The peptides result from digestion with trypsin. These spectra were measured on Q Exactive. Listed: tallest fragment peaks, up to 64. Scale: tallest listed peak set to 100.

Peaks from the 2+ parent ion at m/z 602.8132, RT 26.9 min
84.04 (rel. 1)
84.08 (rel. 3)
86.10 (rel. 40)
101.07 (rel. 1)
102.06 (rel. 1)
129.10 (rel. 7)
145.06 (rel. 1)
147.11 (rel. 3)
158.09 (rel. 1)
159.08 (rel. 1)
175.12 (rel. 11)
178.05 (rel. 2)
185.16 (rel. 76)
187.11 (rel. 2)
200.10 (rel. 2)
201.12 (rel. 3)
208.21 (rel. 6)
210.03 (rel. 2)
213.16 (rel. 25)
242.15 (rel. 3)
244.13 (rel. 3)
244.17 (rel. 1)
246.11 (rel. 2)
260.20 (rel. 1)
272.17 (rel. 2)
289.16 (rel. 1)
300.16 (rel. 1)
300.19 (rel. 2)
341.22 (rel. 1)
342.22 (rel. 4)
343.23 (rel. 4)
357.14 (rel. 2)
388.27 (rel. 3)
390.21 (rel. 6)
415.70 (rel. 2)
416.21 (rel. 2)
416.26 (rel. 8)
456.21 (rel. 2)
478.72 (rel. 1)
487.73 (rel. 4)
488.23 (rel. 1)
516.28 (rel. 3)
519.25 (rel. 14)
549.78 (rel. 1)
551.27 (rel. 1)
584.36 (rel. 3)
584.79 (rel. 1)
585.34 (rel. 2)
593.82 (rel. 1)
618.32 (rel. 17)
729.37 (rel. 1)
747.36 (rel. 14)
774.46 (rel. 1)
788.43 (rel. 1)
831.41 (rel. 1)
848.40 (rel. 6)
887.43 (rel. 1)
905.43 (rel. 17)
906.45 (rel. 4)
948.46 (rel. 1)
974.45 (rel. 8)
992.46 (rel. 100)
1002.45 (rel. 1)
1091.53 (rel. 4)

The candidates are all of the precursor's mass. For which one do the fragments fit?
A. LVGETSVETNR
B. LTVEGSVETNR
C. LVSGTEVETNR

It is C, LVSGTEVETNR. A count of matched b and y ions gives 8 for A, 6 for B and 12 for C.

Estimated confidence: 99%
What each peak is: 84.04 immonium E-H2O, 86.10 immonium L/I, 102.06 immonium E, 145.06 internal-SG, 158.09 y1-NH3, 159.08 internal-GT, 175.12 y1, 185.16 a2, 187.11 internal-VS, 213.16 b2, 244.13 internal-VSG, 289.16 y2, 300.19 b3, 390.21 y3, 415.70 y7-H2O^2+, 416.21 y7-H2O^2+ M+1, 487.73 y9-H2O^2+, 519.25 y4, 618.32 y5, 747.36 y6, 848.40 y7, 887.43 y8-H2O, 905.43 y8, 974.45 y9-H2O, 992.46 y9, 1091.53 y10